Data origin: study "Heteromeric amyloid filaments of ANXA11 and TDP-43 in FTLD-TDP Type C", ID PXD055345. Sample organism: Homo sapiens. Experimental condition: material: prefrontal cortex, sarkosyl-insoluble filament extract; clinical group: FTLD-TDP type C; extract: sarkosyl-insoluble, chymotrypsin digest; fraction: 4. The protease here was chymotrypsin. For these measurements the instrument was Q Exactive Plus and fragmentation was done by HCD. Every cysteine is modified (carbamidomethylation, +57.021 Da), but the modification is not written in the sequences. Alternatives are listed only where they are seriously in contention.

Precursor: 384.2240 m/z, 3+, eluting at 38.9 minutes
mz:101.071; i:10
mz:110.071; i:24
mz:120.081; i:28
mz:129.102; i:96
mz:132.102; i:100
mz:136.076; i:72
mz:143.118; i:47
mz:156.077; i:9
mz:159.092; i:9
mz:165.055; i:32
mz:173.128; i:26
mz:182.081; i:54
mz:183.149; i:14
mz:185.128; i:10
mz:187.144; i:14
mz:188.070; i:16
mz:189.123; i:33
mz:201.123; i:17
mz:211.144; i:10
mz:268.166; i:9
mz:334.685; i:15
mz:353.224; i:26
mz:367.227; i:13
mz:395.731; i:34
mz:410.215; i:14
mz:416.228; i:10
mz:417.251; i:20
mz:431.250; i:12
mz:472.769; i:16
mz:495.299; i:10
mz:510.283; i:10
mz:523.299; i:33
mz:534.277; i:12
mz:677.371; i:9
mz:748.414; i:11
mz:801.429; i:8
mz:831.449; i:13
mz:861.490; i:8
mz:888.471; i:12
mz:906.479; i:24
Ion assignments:
m/z 132.102: y1+
m/z 189.123: y2+
m/z 201.123: b2+
m/z 523.299: b5+
m/z 395.731: b8++
m/z 861.490: b9+
m/z 431.250: b9++
m/z 510.283: b11++
m/z 472.769: b10-H2O++
m/z 173.128: a2+
m/z 495.299: a5+
m/z 268.166: int PLG
m/z 410.215: int SKGH
m/z 110.071: imm H
Interpretation: ISKGHPLGATGL - confident, 99%
Modified residues: none
Chemical formula: C51H87N15O15
Error: -0.4 ppm
Share of listed intensity explained: 37%
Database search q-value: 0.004
Protein: Sterol carrier protein 2 (SCP2, P22307)
Protein positions: 351-362
Species: Homo sapiens